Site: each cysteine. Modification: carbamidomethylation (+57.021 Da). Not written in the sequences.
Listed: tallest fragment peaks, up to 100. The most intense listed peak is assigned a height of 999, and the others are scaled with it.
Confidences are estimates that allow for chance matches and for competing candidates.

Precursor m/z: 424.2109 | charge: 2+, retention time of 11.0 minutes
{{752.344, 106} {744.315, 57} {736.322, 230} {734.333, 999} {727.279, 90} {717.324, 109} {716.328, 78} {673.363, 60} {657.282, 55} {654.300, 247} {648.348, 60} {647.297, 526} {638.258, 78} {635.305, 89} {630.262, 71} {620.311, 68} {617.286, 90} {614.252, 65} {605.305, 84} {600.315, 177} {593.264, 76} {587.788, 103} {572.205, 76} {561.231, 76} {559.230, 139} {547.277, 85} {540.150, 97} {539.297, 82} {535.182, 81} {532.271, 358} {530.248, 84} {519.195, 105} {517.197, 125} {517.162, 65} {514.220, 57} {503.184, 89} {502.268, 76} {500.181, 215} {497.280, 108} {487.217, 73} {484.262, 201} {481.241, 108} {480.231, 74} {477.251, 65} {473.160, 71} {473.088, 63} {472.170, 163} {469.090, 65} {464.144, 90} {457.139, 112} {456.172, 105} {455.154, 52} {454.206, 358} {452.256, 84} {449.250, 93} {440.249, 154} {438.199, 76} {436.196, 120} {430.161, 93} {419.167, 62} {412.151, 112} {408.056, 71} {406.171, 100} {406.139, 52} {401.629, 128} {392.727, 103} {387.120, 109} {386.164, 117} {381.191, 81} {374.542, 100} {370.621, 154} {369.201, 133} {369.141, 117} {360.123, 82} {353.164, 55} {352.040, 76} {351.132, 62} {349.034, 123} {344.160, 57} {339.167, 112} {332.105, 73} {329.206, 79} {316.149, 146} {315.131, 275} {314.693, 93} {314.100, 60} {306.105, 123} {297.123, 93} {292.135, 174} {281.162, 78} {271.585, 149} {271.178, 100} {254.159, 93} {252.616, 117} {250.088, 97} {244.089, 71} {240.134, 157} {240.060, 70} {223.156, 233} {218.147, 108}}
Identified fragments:
* 218.147 = y(2)
* 532.271 = y(5)
* 647.297 = y(6)
* 734.333 = y(7)
* 316.149 = b(3)
* 559.230 = b(5)
* 630.262 = b(6)
* 271.178 = y(3)-18
* 716.328 = y(7)-18
* 315.131 = int. ENA
* 332.105 = int. SDE
* 386.164 = int. ENAA
Peptide: LSDENAAK
Certainty: high, 95%
Other possibilities: n/a
Modifications: none
Theoretical neutral mass: 846.4083 Da
Intensity explained: 25%
Cleavages seen: 5 of 7
Source protein: Thiol:disulfide interchange protein dsbA (CCNA_00379, A0A0H3C562)
Residues: 148-155
Peptide ends: one end was not made by the enzyme

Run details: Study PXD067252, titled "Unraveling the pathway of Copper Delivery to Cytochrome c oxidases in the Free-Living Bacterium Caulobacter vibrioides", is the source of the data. Species sampled: Caulobacter vibrioides NA1000. Peptides were generated by digestion with trypsin. Mass spectrometer: timsTOF Pro.